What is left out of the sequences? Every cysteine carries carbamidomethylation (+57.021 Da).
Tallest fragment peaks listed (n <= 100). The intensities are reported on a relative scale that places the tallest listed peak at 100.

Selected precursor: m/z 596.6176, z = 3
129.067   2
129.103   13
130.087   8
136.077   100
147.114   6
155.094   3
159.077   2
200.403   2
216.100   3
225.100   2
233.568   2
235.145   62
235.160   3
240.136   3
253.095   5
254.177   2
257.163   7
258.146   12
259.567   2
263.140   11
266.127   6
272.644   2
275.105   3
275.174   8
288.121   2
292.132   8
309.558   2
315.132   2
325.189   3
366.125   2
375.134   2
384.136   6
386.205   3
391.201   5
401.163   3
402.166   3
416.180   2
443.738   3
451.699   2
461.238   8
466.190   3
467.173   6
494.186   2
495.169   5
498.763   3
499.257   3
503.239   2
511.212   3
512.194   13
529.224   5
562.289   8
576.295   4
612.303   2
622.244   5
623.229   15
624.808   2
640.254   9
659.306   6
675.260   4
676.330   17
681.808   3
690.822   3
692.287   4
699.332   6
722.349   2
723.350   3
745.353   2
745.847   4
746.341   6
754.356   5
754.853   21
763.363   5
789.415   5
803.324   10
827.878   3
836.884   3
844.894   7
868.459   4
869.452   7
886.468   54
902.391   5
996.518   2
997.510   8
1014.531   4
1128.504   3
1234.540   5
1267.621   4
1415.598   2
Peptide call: VYQMDHQPLNTGEQK (firm)
Mods: none; Formula: C76H118N22O26S; Monoisotopic mass: 1786.8308 Da; Precursor mass error: +0.1 ppm; Explained intensity: 76%; Cleavages seen: 12 of 14; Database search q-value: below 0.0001; Organism: Trichoplusia ni; Residues whose order the peaks leave open: M4-D5, G12-E13
Peak labels:
147.11 → y1
275.17 → y2
461.24 → y4
562.29 → y5
676.33 → y6
789.42 → y7
886.47 → y8
443.74 → y8^2
1014.53 → y9
576.30 → y10^2
699.33 → y12^2
763.36 → y13^2
844.89 → y14^2
263.14 → b2
391.20 → b3
902.39 → b7
451.70 → b7^2
129.10 → y1-18
130.09 → y1-17
257.16 → y2-18
258.15 → y2-17
386.21 → y3-18
272.64 → y5-18^2
659.31 → y6-17
868.46 → y8-18
996.52 → y9-18
997.51 → y9-17
498.76 → y9-18^2
499.26 → y9-17^2
624.81 → y11-18^2
690.82 → y12-17^2
754.36 → y13-18^2
754.85 → y13-17^2
235.15 → a2
159.08 → internal-TG
216.10 → internal-NT
225.10 → internal-DH-28
253.10 → internal-DH
266.13 → internal-HQ
288.12 → internal-TGE
292.13 → internal-YQ
315.13 → internal-GEQ
325.19 → internal-PLN
375.13 → internal-QMD
384.14 → internal-MDH
402.17 → internal-NTGE
416.18 → internal-TGEQ
512.19 → internal-QMDH
612.30 → internal-PLNTGE
136.08 → Imm-Y

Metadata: Sample source (organism): Trichoplusia ni. Protease: trypsin. Acquisition details: instrument Orbitrap Exploris 480, fragmentation HCD.